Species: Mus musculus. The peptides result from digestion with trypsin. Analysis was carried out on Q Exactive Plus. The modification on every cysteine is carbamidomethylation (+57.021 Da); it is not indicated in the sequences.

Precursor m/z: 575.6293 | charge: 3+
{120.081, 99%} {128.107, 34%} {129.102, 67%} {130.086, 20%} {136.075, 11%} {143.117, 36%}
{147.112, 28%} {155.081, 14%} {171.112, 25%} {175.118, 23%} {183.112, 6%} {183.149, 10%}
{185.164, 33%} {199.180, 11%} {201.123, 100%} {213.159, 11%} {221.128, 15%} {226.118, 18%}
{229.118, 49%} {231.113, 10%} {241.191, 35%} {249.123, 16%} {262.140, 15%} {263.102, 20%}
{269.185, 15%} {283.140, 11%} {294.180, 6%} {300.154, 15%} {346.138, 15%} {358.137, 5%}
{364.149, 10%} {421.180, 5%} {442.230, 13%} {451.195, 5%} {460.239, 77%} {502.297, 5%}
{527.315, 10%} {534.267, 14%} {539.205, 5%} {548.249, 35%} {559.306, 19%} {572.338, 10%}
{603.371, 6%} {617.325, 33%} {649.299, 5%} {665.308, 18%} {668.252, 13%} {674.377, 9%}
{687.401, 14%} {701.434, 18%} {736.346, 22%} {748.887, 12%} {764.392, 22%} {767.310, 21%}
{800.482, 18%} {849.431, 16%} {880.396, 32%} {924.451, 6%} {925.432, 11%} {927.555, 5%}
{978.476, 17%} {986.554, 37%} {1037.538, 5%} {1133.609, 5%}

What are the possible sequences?
VEFDTFGELKVPTDK 0.99

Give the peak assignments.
[(201.123, "a2+"), (120.081, "Imm-F"), (460.239, "y4+"), (129.102, "y1-H2O+"), (229.118, "b2+"), (986.554, "y9+"), (147.112, "y1+"), (130.086, "y1-NH3+"), (559.306, "y5+"), (800.482, "y7+"), (262.140, "y2+"), (346.138, "int FDT-H2O"), (300.154, "int GEL"), (687.401, "y6+"), (442.230, "y4-H2O+"), (748.887, "y13++"), (364.149, "int FDT"), (1133.609, "y10+")]
Likely interfering peptide: KGVLFGVPGAFTPGCSK (3+), giving y4+ 451.195, y5+ 548.249, y6+ 649.299, b7+ 701.434